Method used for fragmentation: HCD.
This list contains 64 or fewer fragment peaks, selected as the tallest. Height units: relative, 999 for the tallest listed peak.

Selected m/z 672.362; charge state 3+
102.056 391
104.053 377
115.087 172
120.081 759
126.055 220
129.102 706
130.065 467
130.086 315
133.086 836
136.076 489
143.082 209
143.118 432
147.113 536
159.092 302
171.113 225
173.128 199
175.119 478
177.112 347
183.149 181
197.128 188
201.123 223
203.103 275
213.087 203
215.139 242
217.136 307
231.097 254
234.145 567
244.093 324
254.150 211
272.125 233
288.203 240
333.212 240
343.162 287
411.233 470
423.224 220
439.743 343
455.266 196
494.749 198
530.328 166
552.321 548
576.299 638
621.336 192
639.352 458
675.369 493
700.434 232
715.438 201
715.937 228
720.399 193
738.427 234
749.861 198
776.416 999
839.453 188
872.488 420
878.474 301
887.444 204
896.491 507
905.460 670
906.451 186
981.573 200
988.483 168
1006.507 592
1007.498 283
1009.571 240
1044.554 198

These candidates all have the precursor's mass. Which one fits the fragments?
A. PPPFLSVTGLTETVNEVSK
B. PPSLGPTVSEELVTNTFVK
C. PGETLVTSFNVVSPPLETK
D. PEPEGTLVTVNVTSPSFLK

Answer: A, PPPFLSVTGLTETVNEVSK.

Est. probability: 0.99
Assigned peaks:
Imm-E 102.056
Imm-F 120.081
y1-H2O 129.102
y1-NH3 130.086
internal GL-CO 143.118
y1 147.113
internal GL 171.113
internal LS-CO 173.128
internal LT-H2O 197.128
internal LS 201.123
internal TE-CO 203.103
internal TE-H2O 213.087
internal LT 215.139
internal TE 231.097
y2 234.145
internal NE 244.093
y3 333.212
internal VNE 343.162
internal PPFL 455.266
y9-H2O++ 494.749
b5 552.321
y5 576.299
b6-H2O 621.336
b6 639.352
y6 675.369
b7 738.427
y7 776.416
b9-H2O 878.474
y8-H2O 887.444
b9 896.491
y8 905.460
a10 981.573
y9 1006.507
b10 1009.571